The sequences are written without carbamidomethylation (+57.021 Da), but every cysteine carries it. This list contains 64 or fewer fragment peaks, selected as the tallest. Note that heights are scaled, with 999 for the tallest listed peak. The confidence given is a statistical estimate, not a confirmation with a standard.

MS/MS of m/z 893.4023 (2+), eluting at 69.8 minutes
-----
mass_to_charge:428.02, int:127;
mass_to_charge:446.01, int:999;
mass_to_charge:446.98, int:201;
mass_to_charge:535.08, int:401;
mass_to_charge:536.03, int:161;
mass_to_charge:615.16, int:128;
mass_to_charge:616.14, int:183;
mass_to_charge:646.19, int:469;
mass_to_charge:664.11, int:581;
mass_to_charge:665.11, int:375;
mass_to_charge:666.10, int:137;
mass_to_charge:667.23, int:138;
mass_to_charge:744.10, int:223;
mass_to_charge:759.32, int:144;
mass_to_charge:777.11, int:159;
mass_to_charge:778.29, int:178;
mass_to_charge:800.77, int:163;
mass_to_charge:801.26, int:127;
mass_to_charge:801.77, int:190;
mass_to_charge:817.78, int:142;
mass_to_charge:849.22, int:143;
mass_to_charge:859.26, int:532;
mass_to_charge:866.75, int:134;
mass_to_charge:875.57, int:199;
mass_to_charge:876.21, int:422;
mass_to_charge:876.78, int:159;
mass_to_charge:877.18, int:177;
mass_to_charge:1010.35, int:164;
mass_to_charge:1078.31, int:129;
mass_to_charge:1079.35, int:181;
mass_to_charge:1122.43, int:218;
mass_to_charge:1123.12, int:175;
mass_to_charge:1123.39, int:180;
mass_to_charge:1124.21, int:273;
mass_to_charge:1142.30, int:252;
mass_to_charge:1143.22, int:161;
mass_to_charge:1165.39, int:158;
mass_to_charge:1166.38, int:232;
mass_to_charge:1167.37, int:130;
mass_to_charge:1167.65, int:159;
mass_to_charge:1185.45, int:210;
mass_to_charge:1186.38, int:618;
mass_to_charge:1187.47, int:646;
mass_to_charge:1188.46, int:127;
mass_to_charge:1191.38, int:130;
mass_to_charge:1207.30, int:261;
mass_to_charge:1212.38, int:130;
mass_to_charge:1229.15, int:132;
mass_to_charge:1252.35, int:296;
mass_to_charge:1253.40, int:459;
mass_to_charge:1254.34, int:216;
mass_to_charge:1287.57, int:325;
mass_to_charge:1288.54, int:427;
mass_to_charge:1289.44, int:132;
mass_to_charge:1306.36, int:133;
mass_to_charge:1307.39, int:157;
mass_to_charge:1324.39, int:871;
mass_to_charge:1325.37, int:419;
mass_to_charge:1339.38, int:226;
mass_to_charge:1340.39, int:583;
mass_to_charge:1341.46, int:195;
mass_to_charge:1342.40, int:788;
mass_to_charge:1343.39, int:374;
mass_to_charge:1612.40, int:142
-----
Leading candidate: ADLFSSSDDALECTVR
Confidence in the match: 50%
Competing matches: ADLFSSSDDAIECTVR - 50%
Ions assigned (best match): y5 664.11, y4 535.08, y11 1252.35, y12 1339.38, b11 1122.43, y4+i 536.03, y6 777.11, y10 1165.39, y9 1078.31

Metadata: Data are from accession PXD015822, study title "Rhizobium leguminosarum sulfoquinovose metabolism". Taxon: Rhizobium cf. leguminosarum. Recorded for this sample: material: whole cell lysate; treatment: sulfoquinovose. The proteins underwent trypsin digestion. Acquisition: CID on LTQ Orbitrap Elite. MS2 resolution: low (0.5 m/z tolerance).